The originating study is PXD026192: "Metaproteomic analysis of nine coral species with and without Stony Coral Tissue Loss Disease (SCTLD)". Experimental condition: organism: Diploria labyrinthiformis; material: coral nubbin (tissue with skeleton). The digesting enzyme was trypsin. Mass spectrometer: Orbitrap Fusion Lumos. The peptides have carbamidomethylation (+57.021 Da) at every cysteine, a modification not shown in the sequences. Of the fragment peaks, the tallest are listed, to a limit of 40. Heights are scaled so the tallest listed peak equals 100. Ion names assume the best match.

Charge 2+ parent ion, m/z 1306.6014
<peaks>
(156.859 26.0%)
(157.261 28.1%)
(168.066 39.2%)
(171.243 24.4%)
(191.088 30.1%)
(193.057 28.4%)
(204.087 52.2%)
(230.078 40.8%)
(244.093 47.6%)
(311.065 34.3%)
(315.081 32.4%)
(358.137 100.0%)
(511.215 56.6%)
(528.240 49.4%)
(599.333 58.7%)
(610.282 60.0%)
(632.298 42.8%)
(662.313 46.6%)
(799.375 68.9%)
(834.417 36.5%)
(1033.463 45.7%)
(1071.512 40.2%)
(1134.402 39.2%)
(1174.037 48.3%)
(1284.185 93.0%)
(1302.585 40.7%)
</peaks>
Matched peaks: b2 = 230.08 | int. DGA = 244.09 | b4 = 358.14 | b6-NH3 = 511.22 | b6 = 528.24 | b7-NH3 = 610.28 | y7 = 662.31 | y8 = 799.38 | y10 = 1033.46 | y20++ = 1071.51 | b13-NH3 = 1302.59
Best candidate: NDGALGVITDFTDIM[Oxidation]AYHGNSAADK
Match confidence: 0.90
Modified residues: oxidation on M15
Elemental formula: C111H170N30O41S
Mass error: +0.8 ppm
Share of listed intensity explained: 49%
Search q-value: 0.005
Precursor neutral mass: 2611.188 Da
Order not fixed by the main ion series: N1-D2, G3-A4, V7-M15, A16-Y17, G19-K25